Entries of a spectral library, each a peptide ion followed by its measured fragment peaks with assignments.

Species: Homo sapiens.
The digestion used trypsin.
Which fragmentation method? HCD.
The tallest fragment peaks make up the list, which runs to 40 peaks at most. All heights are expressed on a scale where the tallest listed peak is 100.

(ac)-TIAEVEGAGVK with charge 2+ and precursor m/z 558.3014
120.081 4
129.103 16 (y1-18)
130.087 12 (y1-17)
136.076 7
147.113 18 (y1)
157.134 11 (IA-28 internal)
159.077 3 (EG-28 internal)
171.149 6
173.092 5 (AE-28 internal)
175.120 4
183.113 5
185.129 13 (IA internal)
187.072 4 (EG internal)
195.113 4
201.087 19 (AE internal)
201.123 5 (EV-28 internal)
211.144 6
229.118 5 (EV internal)
239.139 100 (b2-18)
246.182 5 (y2)
257.149 28 (b2)
285.156 4 (GAGV internal)
297.119 5
303.203 19 (y3)
314.171 11 (IAE internal)
328.187 34 (b3)
368.193 6
374.240 8 (y4)
386.205 5
396.183 4
414.198 5
431.262 35 (y5)
457.231 11 (b4)
525.231 4
542.294 10 (y6-18)
560.305 28 (y6)
659.373 40 (y7)
770.406 9 (y8-18)
788.416 27 (y8)
859.453 30 (y9)
Posterior probability: 99%

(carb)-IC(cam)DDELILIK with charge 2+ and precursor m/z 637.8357
102.055 7 (imm(E))
116.016 5
120.081 25
129.102 100 (a1)
130.086 14 (y1-17)
131.118 8
133.043 32 (imm(C(cam)))
136.075 14
147.112 37 (y1)
157.097 28 (b1)
199.180 5
201.123 5
260.196 19 (y2)
274.121 9
276.064 8 (C(cam)D internal)
317.126 10 (b2)
329.145 5
358.208 5
373.280 29 (y3)
391.091 8 (C(cam)DD internal)
437.246 6
473.187 9 (DDEL internal)
486.364 11 (y4)
520.132 11 (C(cam)DDE internal)
559.790 14 (y9^2+)
586.267 9
599.447 9 (y5)
633.215 14
676.222 8 (b5)
699.353 7
728.490 8 (y6)
746.298 12
789.300 5 (b6)
814.949 5
843.517 12 (y7)
859.381 9
873.480 7
936.461 7
958.543 39 (y8)
1118.573 45 (y9)
Posterior probability: 99%

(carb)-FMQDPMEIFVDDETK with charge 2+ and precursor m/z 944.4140
101.071 13 (imm(Q))
104.053 34 (imm(M))
120.081 23 (imm(F))
129.102 9 (y1-18)
136.075 7
147.113 13 (y1)
149.074 7
163.086 26 (a1)
191.081 53 (b1)
201.123 7
203.117 7
229.118 7
244.092 38 (QD internal)
248.160 13 (y2)
251.121 19
260.106 27 (MQ internal)
279.116 15
322.121 19 (b2)
358.105 7
358.143 22 (PME internal)
371.192 9
375.132 59 (MQD internal)
407.173 11
471.225 12 (PMEI internal)
473.168 8 (DPME internal)
492.229 13 (y4)
522.200 22
565.207 8 (b4)
607.255 30 (y5)
662.318 14
688.369 12
706.324 20 (y6)
811.425 8
853.392 55 (y7)
966.475 28 (y8)
1095.516 16 (y9)
1226.563 8 (y10)
1323.612 100 (y11)
1438.638 38 (y12)
1549.673 8 (y13-17)
Posterior probability: 99%

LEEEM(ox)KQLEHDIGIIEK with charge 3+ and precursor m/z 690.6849
101.071 8 (imm(Q))
102.055 28 (imm(E))
110.072 40 (imm(H))
120.081 18
129.102 82 (y1-18)
130.086 46 (y1-17)
136.076 16
147.113 53 (y1)
175.119 11
197.128 11
210.025 12
215.139 100 (a2)
231.097 9 (EE-28 internal)
237.135 19
240.134 19
241.082 13 (EE-18 internal)
243.134 68 (b2)
253.093 13 (HD internal)
258.145 53 (y2-18)
259.093 13 (EE internal)
276.157 31 (y2)
365.193 9
372.176 8 (b3)
389.239 28 (y3)
395.203 9
462.760 12 (y8^2+)
536.284 9
559.347 21 (y5)
665.331 11
667.816 9
672.436 19 (y6)
699.813 14 (b11^2+)
752.865 9
778.409 10
784.868 11 (b13^2+)
787.458 21 (y7)
924.516 19 (y8)
967.498 9
1053.561 10 (y9)
1166.647 10 (y10)
Posterior probability: 99%